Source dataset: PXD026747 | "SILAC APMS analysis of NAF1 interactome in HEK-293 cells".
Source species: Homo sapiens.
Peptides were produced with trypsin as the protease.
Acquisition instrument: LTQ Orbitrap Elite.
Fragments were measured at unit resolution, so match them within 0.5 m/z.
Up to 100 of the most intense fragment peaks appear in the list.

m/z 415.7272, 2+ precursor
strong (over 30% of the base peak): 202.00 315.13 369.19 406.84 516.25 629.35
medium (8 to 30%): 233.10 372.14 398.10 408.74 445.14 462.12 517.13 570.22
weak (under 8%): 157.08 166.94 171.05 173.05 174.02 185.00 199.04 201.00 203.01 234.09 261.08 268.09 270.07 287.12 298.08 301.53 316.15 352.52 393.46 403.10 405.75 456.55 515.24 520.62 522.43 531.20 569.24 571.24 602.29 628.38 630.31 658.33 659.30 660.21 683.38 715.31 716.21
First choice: SNLFTSR(+6.02) (prob. 0.50); or SNIFTSR(+6.02) (prob. 0.50)
The I/L forms fit the peaks equally well.
Measured neutral mass: 829.440 Da
Peaks accounted for for the leading candidate:
* 516.25 = y4+
* 406.84 = precursor-H2O++
* 202.00 = b2+
* 629.35 = y5+
* 315.13 = b3+
* 369.19 = y3+
* 445.14 = b4-NH3+
* 517.13 = y4+ iso1
* 372.14 = y6++
* 462.12 = b4+
* 287.12 = a3+
* 268.09 = y2+
* 185.00 = b2-NH3+
* 630.31 = y5+ iso1